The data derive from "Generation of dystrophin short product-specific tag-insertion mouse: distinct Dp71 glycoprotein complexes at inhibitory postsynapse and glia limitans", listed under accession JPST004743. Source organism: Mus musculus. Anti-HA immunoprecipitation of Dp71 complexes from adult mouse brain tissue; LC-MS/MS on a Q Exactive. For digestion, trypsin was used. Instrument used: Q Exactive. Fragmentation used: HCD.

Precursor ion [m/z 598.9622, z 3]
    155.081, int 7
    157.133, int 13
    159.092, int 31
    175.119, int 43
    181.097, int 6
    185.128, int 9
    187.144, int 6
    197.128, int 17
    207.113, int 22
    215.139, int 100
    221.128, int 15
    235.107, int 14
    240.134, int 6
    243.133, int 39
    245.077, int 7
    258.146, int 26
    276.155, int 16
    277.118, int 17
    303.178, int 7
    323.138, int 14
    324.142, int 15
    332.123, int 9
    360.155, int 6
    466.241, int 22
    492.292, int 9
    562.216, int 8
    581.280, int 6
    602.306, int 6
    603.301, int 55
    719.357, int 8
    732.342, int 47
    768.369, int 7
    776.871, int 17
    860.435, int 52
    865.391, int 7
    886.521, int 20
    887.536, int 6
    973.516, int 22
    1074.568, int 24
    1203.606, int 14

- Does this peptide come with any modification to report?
  No, there is none to report.

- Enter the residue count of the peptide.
  Residue count: 14.

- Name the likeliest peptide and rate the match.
  LEDSFETLKEHYQR [secure, 99%]

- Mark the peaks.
  175.119 [y1] | 207.113 [SF-CO internal] | 215.139 [a2] | 235.107 [SF internal] | 240.134 [KE-H2O internal] | 243.133 [b2] | 245.077 [ED internal] | 258.146 [KE internal] | 277.118 [FE internal] | 303.178 [y2] | 466.241 [y3] | 602.306 [y9 2+] | 603.301 [y4] | 719.357 [y11 2+] | 732.342 [y5] | 768.369 [y12-NH3 2+] | 776.871 [y12 2+] | 860.435 [y6] | 973.516 [y7] | 1074.568 [y8] | 1203.606 [y9]

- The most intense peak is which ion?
  m/z 215.139 represents a2, namely the first 2 residues (LE), charge 1+, minus CO.